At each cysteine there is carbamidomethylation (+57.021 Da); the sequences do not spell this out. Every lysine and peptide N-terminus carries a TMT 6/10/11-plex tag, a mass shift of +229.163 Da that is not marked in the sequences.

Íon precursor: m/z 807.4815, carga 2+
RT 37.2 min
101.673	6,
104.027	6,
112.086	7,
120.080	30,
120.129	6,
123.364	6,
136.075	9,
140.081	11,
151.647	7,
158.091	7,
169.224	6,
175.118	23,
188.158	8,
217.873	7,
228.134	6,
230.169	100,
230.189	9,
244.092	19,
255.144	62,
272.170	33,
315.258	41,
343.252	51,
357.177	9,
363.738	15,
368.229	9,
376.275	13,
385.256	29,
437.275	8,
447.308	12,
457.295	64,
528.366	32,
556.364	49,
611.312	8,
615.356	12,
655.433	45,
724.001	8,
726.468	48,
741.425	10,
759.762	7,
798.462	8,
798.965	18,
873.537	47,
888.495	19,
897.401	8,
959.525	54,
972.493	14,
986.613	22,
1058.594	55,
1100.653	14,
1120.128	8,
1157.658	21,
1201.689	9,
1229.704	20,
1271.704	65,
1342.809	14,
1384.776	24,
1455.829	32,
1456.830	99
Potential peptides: {"LNVVAFLNELPR": "99%"}
Modifications: only the fixed ones; Mass error: -1.2 ppm; Bonds covered: 11 of 11; Species: Gallus gallus; Measured neutral mass: 1612.948 Da; Residues whose order the peaks leave open: none
Matched peaks:
mz,ion
230.169,cleaved tag
1271.704,y11
457.295,b2
255.144,y2-NH3
1058.594,y9
959.525,y8
343.252,b1
556.364,b3
726.468,b5
873.537,b6
655.433,b4
315.258,a1
272.170,y2
528.366,a3
120.080,immonium F
385.256,y3
175.118,y1
986.613,b7
1157.658,y10
1229.704,b9
244.092,int. NE
888.495,y7
798.965,precursor-NH3^2
1100.653,b8
741.425,y6
357.177,int. LNE
368.229,y3-NH3
798.462,precursor-H2O^2
611.312,y5-NH3
158.091,y1-NH3
112.086,immonium R-NH3
228.134,int. LN

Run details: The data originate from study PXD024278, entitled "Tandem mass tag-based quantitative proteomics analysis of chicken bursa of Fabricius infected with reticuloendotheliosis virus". Sample source (organism): Gallus gallus. Sample details: strain: specific-pathogen-free chicken; material: bursa of Fabricius; fraction: 8. Protease: trypsin. Measured on Q Exactive Plus (HCD).